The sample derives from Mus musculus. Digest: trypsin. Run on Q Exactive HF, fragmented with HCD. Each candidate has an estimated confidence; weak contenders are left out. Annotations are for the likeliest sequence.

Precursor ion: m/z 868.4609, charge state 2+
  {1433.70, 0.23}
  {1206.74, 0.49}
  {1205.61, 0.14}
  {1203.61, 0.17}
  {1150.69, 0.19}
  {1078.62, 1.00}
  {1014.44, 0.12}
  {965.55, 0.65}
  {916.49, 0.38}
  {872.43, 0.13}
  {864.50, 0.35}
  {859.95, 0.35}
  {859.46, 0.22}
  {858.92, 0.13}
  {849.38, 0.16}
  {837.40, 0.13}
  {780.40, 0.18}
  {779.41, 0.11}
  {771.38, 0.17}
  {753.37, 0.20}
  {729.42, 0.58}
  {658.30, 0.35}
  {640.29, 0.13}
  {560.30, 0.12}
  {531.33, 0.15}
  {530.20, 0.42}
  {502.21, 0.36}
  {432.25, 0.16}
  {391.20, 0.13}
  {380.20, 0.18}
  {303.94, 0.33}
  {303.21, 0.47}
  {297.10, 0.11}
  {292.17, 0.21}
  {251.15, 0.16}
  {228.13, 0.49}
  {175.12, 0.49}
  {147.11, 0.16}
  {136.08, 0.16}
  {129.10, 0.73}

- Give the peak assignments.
  175.12 y1, 303.21 y2, 432.25 y3, 531.33 y4, 864.50 y7, 965.55 y8, 1078.62 y9, 1206.74 y10, 729.42 y13++, 530.20 b5, 658.30 b6, 771.38 b7, 872.43 b8, 1205.61 b11, 1433.70 b13, 640.29 b6-H2O, 753.37 b7-H2O, 502.21 a5, 859.46 precursor-H2O++, 859.95 precursor-NH3++, 380.20 internal-GGHK, 136.08 imm Y

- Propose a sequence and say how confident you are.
  YDGGHKLTGYIVEKR [0.99]

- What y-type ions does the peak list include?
  y1, y2, y3, y4, y7, y8, y9, y10 and y13.

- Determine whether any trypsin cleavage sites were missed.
  The chain stayed uncut after K6 and K14, which makes 2.